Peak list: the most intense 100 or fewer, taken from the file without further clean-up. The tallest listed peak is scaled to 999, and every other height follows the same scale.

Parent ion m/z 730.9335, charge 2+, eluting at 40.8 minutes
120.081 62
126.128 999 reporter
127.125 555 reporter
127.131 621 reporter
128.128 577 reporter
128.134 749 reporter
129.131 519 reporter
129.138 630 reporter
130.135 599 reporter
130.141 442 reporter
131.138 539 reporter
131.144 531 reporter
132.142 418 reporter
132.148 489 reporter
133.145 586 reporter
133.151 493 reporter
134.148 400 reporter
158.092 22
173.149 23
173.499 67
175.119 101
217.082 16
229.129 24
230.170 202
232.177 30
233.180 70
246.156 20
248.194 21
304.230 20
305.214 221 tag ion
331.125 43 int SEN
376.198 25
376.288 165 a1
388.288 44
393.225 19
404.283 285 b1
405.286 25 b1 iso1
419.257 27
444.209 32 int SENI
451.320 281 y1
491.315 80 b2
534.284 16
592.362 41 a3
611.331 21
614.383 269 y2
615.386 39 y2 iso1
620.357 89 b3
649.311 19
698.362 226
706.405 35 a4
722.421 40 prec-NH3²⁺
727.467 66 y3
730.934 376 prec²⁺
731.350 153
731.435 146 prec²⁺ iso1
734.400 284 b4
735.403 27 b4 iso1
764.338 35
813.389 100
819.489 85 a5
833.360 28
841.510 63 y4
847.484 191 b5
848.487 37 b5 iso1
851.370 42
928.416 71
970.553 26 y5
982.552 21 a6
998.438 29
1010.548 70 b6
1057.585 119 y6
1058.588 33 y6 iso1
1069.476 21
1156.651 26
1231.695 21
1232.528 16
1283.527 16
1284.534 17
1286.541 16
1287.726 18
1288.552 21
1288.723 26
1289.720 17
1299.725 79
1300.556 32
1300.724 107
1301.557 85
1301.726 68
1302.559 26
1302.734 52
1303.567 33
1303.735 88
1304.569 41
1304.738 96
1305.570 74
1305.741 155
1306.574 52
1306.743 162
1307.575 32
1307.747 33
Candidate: [TMTpro]-VSENIYK[TMTpro], 99%
Modifications: a TMTpro tag on the N-terminus and a TMTpro tag on K7; Molecular formula: C54[13C]14H111N11[15N]4O19; Precursor mass error: -0.5 ppm; Bonds covered: 6 of 6; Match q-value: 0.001; Precursor neutral mass: 1459.852 Da; Residues whose order the peaks leave open: none

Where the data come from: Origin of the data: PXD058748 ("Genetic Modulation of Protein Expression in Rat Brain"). The analysed material came from Rattus norvegicus. Sample conditions: material: whole brain. The enzyme used for digestion was trypsin. Fragmentation by HCD; spectra measured on Orbitrap Fusion.